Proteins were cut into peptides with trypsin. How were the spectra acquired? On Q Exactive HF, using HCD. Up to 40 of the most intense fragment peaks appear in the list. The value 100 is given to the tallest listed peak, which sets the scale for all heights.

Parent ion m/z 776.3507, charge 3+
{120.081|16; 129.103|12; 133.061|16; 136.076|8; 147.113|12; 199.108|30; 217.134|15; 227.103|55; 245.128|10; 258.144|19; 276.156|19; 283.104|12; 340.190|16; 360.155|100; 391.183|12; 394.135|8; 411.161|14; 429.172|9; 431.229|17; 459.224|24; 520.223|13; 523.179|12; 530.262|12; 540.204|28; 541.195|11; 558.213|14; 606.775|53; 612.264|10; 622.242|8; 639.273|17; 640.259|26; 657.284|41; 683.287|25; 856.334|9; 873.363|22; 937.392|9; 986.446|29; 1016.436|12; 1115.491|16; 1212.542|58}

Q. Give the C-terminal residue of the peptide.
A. Lysine, K.

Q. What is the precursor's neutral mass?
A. From (m/z − 1.00728) × 3 we get 2326.030 Da.

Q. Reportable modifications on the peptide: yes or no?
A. Yes. Modification entry: oxidation to kynurenine on W14.

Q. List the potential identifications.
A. EGNQEVPFDVPELW[Trp->Kynurenin]YEDEK [probable]

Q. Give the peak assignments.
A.
  147.11 y1
  276.16 y2
  391.18 y3
  520.22 y4
  683.29 y5
  873.36 y6
  986.45 y7
  606.78 y9++
  429.17 b4
  558.21 b5
  657.28 b6
  1016.44 b9
  1115.49 b10
  1212.54 b11
  129.10 y1-H2O
  258.14 y2-H2O
  856.33 y6-NH3
  283.10 b3-H2O
  411.16 b4-H2O
  540.20 b5-H2O
  639.27 b6-H2O
  640.26 b6-NH3
  199.11 int PE-CO
  217.13 int PF-CO
  227.10 int PE
  245.13 int PF
  360.16 int PFD
  459.22 int VPFD
  530.26 int PELW[Trp->Kynurenin]
  120.08 F immonium
  136.08 Y immonium

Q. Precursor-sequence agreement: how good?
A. m/z (calc) = 776.3499; error = +1.1 ppm.

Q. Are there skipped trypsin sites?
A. No missed sites.

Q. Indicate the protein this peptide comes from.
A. Leucine-rich PPR motif-containing protein, mitochondrial (LRPPRC, P42704), residues 1002 to 1020.

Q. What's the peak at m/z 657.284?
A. The signal at m/z 657.284 is annotated b6: the first 6 residues (EGNQEV), charge 1+.